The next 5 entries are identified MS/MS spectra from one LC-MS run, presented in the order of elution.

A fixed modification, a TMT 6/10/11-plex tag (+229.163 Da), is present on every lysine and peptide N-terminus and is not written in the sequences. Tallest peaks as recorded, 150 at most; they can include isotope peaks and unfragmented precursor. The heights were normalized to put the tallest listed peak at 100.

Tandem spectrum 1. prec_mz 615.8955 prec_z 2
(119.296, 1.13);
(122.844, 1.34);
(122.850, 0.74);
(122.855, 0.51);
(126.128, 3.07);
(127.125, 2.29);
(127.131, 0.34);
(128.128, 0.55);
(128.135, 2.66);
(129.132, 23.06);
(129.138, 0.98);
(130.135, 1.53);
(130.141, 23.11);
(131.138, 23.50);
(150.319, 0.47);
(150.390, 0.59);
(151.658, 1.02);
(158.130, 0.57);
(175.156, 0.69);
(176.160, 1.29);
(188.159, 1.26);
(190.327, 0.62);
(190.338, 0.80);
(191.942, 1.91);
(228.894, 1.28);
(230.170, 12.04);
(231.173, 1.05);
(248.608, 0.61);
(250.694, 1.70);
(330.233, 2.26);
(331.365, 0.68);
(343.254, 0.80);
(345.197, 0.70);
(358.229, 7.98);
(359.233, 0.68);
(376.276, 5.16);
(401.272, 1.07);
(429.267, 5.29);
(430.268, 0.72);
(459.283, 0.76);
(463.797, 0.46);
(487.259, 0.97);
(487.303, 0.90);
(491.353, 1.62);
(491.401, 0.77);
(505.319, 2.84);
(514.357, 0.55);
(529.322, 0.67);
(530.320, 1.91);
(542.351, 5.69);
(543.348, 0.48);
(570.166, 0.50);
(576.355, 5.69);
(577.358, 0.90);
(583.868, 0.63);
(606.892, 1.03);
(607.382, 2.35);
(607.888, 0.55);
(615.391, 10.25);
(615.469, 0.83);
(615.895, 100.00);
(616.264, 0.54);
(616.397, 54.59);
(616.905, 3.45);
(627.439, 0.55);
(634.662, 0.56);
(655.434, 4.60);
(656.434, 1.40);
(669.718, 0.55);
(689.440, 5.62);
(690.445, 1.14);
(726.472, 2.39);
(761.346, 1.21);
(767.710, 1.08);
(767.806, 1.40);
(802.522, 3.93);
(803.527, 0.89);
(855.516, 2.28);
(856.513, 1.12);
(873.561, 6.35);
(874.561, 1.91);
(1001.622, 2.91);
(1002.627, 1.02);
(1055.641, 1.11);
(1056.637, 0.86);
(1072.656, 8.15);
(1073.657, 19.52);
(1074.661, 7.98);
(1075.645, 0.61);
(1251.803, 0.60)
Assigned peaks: y1 (376.28) | y2 (505.32) | y3 (576.36) | y4 (689.44) | y5 (802.52) | y6 (873.56) | b1 (358.23) | b2 (429.27) | b3 (542.35) | b4 (655.43) | b5 (726.47) | b6 (855.52) | a1 (330.23) | a2 (401.27) | a3 (514.36) | a4 (627.44) | p-18^2+ (606.89) | p-17^2+ (607.38) | p^2+ (615.90) | cleaved tag (230.17) | reporter ion (126.13) | reporter ion (127.13) | reporter ion (127.13) | reporter ion (128.13) | reporter ion (128.14) | reporter ion (129.13) | reporter ion (129.14) | reporter ion (130.14) | reporter ion (130.14) | reporter ion (131.14) | cleaved tag isotope (231.17) | b1 isotope (359.23) | b2 isotope (430.27) | y3 isotope (577.36) | p-17^2+ isotope (607.89) | p^2+ isotope (616.40) | p^2+ 2nd isotope (616.91) | b4 isotope (656.43) | y4 isotope (690.45) | y5 isotope (803.53) | b6 isotope (856.51) | y6 isotope (874.56)
Shortlist:
1. QALLAEK, probability 0.99
Mods: only the fixed ones
Explained intensity: 79%
Backbone bonds with an ion: 6 of 6
Organism: Lacticaseibacillus rhamnosus
Residues the ladder does not order: none

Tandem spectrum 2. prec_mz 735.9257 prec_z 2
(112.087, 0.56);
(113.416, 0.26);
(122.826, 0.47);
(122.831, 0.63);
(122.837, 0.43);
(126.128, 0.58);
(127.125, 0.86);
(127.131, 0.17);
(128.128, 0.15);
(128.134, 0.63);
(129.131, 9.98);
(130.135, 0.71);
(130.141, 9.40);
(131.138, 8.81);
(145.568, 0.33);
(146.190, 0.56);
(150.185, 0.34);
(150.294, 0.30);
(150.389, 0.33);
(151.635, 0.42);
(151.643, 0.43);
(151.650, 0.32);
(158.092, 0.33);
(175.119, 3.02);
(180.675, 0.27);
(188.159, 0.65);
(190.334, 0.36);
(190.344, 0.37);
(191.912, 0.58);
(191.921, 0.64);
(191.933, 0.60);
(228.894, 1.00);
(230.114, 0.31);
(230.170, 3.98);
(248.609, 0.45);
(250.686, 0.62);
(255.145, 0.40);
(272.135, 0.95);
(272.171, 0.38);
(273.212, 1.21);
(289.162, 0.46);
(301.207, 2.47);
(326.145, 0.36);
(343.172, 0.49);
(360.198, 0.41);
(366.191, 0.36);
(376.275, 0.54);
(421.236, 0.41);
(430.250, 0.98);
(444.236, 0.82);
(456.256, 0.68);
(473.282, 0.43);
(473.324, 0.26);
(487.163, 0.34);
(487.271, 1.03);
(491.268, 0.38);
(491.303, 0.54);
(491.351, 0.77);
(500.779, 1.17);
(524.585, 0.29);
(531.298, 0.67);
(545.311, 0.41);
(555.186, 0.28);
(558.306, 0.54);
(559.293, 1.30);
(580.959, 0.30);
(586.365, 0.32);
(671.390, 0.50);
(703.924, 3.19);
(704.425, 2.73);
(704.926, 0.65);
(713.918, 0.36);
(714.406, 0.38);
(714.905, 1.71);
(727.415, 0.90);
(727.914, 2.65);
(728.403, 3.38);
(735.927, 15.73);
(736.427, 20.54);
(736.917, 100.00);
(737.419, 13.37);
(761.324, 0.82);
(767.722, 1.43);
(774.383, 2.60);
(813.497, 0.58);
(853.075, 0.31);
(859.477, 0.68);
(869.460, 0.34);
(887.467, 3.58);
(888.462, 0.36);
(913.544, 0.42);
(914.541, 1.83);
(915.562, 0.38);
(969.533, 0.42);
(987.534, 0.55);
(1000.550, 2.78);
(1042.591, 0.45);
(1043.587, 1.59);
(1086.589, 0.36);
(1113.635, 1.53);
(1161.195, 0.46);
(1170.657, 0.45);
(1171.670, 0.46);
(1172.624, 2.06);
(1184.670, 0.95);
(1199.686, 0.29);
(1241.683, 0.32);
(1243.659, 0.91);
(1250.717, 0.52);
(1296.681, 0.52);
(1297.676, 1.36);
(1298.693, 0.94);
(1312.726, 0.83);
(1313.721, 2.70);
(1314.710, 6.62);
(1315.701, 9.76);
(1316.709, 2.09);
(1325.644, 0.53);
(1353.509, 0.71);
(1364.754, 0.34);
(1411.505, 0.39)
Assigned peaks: y1 (175.12) | y2 (272.17) | y8 (913.54) | y9 (1042.59) | y10 (1170.66) | b1 (301.21) | b3 (558.31) | b4 (671.39) | b6 (859.48) | b7 (987.53) | b8 (1086.59) | b9 (1199.69) | y1-17 (158.09) | y2-17 (255.15) | b7-18 (969.53) | a1 (273.21) | p-17^2+ (727.42) | p^2+ (735.93) | imm R-17 (112.09) | cleaved tag (230.17) | reporter ion (126.13) | reporter ion (127.13) | reporter ion (127.13) | reporter ion (128.13) | reporter ion (128.13) | reporter ion (129.13) | reporter ion (130.14) | reporter ion (130.14) | reporter ion (131.14) | p^2+ isotope (736.43) | y10 isotope (1171.67)
Shortlist:
1. AQEISTQVLPR, probability 0.90
Mods: only the fixed ones
Explained intensity: 30%
Backbone bonds with an ion: 9 of 10
Residues the ladder does not order: S5-T6
Further peaks fit a co-eluting peptide: AEETNIILANR [z=2] - y2 (289.16) | y3 (360.20) | b2 (430.25) | y4 (473.28) | b3 (559.29) | y5 (586.37) | b5 (774.38) | y7 (813.50) | b6 (887.47) | y8 (914.54) | b7 (1000.55) | y9 (1043.59) | b8 (1113.64) | y10 (1172.62) | b9 (1184.67)

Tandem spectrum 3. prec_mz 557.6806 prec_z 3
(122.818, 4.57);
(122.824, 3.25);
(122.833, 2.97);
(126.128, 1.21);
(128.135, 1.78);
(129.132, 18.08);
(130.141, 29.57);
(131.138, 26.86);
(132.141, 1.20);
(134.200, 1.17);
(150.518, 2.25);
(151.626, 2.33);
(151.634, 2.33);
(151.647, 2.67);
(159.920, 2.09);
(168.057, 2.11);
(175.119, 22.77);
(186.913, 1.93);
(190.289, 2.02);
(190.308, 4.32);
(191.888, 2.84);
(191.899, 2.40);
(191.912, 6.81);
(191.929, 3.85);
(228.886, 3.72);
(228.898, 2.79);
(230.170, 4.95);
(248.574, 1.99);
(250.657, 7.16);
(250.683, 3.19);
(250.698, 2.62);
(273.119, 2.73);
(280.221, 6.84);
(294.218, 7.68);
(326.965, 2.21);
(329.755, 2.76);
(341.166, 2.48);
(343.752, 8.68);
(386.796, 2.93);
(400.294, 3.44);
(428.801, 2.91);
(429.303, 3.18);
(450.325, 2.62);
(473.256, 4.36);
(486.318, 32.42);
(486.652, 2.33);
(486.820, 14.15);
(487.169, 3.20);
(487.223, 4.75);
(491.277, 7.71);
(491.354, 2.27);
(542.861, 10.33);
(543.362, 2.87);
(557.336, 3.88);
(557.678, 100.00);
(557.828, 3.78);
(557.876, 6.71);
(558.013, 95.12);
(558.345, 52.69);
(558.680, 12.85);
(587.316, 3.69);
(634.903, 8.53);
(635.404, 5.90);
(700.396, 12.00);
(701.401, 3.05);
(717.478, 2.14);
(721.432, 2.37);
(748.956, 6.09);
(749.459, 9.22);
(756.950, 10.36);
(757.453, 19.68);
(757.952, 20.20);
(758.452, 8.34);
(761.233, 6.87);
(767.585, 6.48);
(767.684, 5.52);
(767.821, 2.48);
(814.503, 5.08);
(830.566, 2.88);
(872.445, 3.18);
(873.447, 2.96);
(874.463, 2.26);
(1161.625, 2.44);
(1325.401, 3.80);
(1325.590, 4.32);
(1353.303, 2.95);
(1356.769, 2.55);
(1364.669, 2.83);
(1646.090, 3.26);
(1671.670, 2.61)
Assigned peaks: y1 (175.12) | y5 (587.32) | y6 (700.40) | y8 (872.45) | b1^2+ (294.22) | b2^2+ (343.75) | b3^2+ (400.29) | b4^2+ (428.80) | b5^2+ (486.32) | b6^2+ (542.86) | b8^2+ (634.90) | b10^2+ (748.96) | y2-17 (273.12) | p^3+ (557.68) | cleaved tag (230.17) | reporter ion (126.13) | reporter ion (128.14) | reporter ion (129.13) | reporter ion (130.14) | reporter ion (131.14) | reporter ion isotope (132.14) | b4^2+ isotope (429.30) | b5^2+ isotope (486.82) | b6^2+ isotope (543.36) | p^3+ isotope (558.01) | p^3+ 2nd isotope (558.35) | p^3+ 3rd isotope (558.68) | b8^2+ isotope (635.40) | y6 isotope (701.40) | b10^2+ isotope (749.46) | y8 isotope (873.45)
Shortlist:
1. KVLGDLPSIDR, probability 0.99
Mods: only the fixed ones
Explained intensity: 67%
Backbone bonds with an ion: 8 of 10
Residues the ladder does not order: P7-S8, I9-D10

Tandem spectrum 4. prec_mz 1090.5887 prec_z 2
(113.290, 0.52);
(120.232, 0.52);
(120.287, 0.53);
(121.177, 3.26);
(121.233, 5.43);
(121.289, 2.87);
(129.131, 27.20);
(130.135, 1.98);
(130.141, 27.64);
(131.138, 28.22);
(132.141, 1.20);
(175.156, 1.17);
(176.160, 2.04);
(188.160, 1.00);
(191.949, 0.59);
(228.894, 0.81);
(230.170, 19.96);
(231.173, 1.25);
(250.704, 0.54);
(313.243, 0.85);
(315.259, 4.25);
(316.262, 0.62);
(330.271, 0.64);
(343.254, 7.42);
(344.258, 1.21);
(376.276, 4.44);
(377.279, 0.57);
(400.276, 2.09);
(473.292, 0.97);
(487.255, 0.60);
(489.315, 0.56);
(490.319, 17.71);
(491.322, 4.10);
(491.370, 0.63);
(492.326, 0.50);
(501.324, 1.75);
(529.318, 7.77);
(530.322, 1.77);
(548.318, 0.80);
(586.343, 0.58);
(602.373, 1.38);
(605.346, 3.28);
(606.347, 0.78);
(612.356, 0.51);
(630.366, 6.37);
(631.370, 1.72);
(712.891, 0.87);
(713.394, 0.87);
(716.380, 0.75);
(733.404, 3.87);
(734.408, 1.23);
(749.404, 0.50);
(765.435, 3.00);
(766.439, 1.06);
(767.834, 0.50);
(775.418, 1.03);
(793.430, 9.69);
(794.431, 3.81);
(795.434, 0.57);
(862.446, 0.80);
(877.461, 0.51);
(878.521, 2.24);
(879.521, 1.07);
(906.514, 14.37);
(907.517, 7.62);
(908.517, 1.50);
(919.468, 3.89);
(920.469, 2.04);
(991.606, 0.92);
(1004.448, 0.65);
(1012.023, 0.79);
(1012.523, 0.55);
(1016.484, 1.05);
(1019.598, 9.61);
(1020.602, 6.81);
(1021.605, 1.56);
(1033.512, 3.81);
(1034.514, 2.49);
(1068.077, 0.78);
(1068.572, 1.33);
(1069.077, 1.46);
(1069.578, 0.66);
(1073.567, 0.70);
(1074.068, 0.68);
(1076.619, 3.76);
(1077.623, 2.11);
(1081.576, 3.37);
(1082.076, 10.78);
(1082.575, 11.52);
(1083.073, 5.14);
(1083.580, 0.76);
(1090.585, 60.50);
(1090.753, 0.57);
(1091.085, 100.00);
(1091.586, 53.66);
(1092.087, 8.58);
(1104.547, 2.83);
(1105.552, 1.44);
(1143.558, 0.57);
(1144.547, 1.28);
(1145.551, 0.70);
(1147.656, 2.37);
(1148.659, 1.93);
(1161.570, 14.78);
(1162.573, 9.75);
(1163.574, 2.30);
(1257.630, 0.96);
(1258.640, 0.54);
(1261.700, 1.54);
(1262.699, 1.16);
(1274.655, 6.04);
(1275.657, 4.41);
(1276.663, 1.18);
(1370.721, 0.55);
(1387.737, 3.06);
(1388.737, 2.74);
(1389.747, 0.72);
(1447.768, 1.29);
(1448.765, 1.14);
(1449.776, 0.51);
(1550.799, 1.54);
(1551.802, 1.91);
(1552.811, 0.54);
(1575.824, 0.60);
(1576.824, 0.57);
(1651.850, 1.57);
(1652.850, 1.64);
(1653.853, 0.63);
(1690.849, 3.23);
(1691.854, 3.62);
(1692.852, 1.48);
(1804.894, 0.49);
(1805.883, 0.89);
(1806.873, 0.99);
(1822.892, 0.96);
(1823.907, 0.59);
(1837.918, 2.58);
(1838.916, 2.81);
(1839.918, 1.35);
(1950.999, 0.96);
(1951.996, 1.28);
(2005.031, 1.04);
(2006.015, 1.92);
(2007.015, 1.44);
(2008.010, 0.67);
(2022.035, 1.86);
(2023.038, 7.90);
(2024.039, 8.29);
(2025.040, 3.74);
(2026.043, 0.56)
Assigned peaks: y1 (376.28) | y2 (490.32) | y3 (605.35) | y4 (733.40) | y5 (862.45) | y6 (919.47) | y7 (1033.51) | y8 (1104.55) | y9 (1161.57) | y10 (1274.66) | y11 (1387.74) | y12 (1550.80) | y13 (1651.85) | y15 (1837.92) | b1 (343.25) | b2 (400.28) | b3 (529.32) | b4 (630.37) | b5 (793.43) | b6 (906.51) | b7 (1019.60) | b8 (1076.62) | b9 (1147.66) | b10 (1261.70) | b12 (1447.77) | b13 (1575.82) | b14 (1690.85) | b15 (1804.89) | y2-17 (473.29) | y4-17 (716.38) | y7-17 (1016.48) | y9-18 (1143.56) | y9-17 (1144.55) | y10-17 (1257.63) | y11-17 (1370.72) | b4-18 (612.36) | b5-18 (775.42) | a1 (315.26) | a3 (501.32) | a4 (602.37) | a5 (765.44) | a6 (878.52) | a7 (991.61) | p-18^2+ (1081.58) | p-17^2+ (1082.08) | p^2+ (1090.59) | cleaved tag (230.17) | reporter ion (129.13) | reporter ion (130.14) | reporter ion (130.14) | reporter ion (131.14) | reporter ion isotope (132.14) | cleaved tag isotope (231.17) | a1 isotope (316.26) | b1 isotope (344.26) | y1 isotope (377.28) | y2 isotope (491.32) | y2 2nd isotope (492.33) | b3 isotope (530.32) | y3 isotope (606.35) | b4 isotope (631.37) | y4 isotope (734.41) | a5 isotope (766.44) | b5 isotope (794.43) | b5 2nd isotope (795.43) | a6 isotope (879.52) | b6 isotope (907.52) | b6 2nd isotope (908.52) | y6 isotope (920.47) | b7 isotope (1020.60) | b7 2nd isotope (1021.61) | y7 isotope (1034.51) | b8 isotope (1077.62) | p-17^2+ isotope (1082.58) | p-17^2+ 2nd isotope (1083.07) | p-17^2+ 3rd isotope (1083.58) | p^2+ isotope (1091.09) | p^2+ 2nd isotope (1091.59) | p^2+ 3rd isotope (1092.09) | y8 isotope (1105.55) | y9-17 isotope (1145.55) | b9 isotope (1148.66) | y9 isotope (1162.57) | y9 2nd isotope (1163.57) | y10-17 isotope (1258.64) | b10 isotope (1262.70) | y10 isotope (1275.66) | y10 2nd isotope (1276.66) | y11 isotope (1388.74) | y11 2nd isotope (1389.75) | b12 isotope (1448.77) | b12 2nd isotope (1449.78) | y12 isotope (1551.80) | y12 2nd isotope (1552.81) | b13 isotope (1576.82) | y13 isotope (1652.85) | y13 2nd isotope (1653.85) | b14 isotope (1691.85) | b14 2nd isotope (1692.85) | b15 isotope (1805.88) | b15 2nd isotope (1806.87) | y15 isotope (1838.92) | y15 2nd isotope (1839.92)
Shortlist:
1. IGETYLIGANGEQDNK, probability 0.99
Mods: only the fixed ones
Explained intensity: 90%
Backbone bonds with an ion: 15 of 15
Residues the ladder does not order: none

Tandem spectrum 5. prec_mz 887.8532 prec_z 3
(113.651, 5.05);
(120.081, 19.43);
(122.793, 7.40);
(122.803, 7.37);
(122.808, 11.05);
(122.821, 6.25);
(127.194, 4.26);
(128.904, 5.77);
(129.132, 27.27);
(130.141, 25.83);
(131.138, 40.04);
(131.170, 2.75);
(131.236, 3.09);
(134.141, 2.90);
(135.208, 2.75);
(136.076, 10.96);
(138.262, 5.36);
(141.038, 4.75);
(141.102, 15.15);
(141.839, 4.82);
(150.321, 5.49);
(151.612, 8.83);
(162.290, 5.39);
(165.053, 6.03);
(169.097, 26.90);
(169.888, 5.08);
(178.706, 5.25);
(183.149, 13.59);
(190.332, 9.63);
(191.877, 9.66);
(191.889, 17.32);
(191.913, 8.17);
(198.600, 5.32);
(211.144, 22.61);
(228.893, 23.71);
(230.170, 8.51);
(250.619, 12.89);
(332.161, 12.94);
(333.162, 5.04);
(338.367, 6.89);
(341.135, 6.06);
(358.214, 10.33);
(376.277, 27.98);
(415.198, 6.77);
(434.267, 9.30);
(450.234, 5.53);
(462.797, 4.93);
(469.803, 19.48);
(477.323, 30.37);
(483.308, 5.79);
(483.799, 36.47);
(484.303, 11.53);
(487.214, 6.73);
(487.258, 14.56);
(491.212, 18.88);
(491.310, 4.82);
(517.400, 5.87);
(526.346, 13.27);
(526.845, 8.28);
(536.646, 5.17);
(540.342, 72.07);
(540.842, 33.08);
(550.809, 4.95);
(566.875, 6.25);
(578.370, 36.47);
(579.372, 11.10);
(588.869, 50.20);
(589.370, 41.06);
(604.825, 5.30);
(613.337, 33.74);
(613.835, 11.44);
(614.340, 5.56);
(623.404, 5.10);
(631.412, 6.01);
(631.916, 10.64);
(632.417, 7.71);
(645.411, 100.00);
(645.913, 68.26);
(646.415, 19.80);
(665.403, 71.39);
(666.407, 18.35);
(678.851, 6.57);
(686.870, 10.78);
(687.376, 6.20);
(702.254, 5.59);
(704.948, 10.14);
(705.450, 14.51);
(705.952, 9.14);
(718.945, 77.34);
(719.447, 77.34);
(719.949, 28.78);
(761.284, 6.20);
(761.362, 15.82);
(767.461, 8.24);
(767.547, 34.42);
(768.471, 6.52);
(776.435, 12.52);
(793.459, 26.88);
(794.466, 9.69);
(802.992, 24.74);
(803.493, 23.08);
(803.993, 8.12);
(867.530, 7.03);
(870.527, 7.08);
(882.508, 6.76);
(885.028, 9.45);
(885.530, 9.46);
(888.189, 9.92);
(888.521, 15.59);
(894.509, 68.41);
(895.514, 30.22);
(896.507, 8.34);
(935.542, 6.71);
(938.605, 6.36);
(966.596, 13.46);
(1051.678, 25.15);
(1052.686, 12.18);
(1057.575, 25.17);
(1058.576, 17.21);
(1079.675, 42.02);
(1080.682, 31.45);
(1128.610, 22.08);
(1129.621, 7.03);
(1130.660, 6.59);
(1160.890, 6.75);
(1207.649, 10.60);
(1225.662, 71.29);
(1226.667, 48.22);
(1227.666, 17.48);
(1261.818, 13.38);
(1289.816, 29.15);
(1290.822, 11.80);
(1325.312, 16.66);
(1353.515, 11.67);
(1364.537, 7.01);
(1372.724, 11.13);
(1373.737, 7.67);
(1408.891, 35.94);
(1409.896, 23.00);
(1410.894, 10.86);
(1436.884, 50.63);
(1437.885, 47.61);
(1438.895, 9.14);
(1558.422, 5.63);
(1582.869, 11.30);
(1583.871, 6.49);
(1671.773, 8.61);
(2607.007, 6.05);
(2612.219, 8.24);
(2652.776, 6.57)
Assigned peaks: y1 (376.28) | y2 (477.32) | y3 (578.37) | y4 (665.40) | y5 (793.46) | y6 (894.51) | y7 (1057.58) | y8 (1128.61) | y9 (1225.66) | y9^2+ (613.34) | y10 (1372.72) | y10^2+ (686.87) | y12 (1582.87) | y18^2+ (1130.66) | b6 (867.53) | b6^2+ (434.27) | b7 (966.60) | b7^2+ (483.80) | b8 (1079.68) | b8^2+ (540.34) | b9^2+ (588.87) | b10 (1289.82) | b10^2+ (645.41) | b11 (1436.88) | b11^2+ (718.95) | b13^2+ (802.99) | y5-17 (776.44) | y9-18 (1207.65) | y9-17^2+ (604.83) | a7 (938.61) | a8 (1051.68) | a10 (1261.82) | a11 (1408.89) | internal PA-28 (141.10) | internal PA (169.10) | internal PI-28 (183.15) | internal PI (211.14) | internal PAY (332.16) | internal PLF (358.21) | imm F (120.08) | imm Y (136.08) | cleaved tag (230.17) | reporter ion (129.13) | reporter ion (130.14) | reporter ion (131.14) | internal PAY isotope (333.16) | b7^2+ isotope (484.30) | b8^2+ isotope (540.84) | y3 isotope (579.37) | b9^2+ isotope (589.37) | y9^2+ isotope (613.84) | y9^2+ 2nd isotope (614.34) | b10^2+ isotope (645.91) | b10^2+ 2nd isotope (646.42) | y4 isotope (666.41) | y10^2+ isotope (687.38) | b11^2+ isotope (719.45) | b11^2+ 2nd isotope (719.95) | y5 isotope (794.47) | b13^2+ isotope (803.49) | b13^2+ 2nd isotope (803.99) | y6 isotope (895.51) | a8 isotope (1052.69) | y7 isotope (1058.58) | b8 isotope (1080.68) | y8 isotope (1129.62) | y9 isotope (1226.67) | y9 2nd isotope (1227.67) | b10 isotope (1290.82) | y10 isotope (1373.74) | a11 isotope (1409.90) | a11 2nd isotope (1410.89) | b11 isotope (1437.89) | b11 2nd isotope (1438.90) | y12 isotope (1583.87)
Shortlist:
1. GDRPIVVIPLFPAYTQSTTK, probability 0.99
Mods: only the fixed ones
Explained intensity: 76%
Backbone bonds with an ion: 15 of 19
Organism: Lacticaseibacillus rhamnosus
Residues the ladder does not order: G1-D2, R3-V6

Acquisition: Derived from Lacticaseibacillus rhamnosus. Sample conditions: strain: BS-Pro-8 (KCTC 15876BP); material: bacterial vesicles (extracellular vesicles and cell-derived vesicles, pooled); method: TMT 6-plex, nano-LC C18, Orbitrap Exploris 480; tmt channels: extracellular vesicles and cell-derived vesicles. The sample was digested using trypsin. Fragment ions were generated by HCD.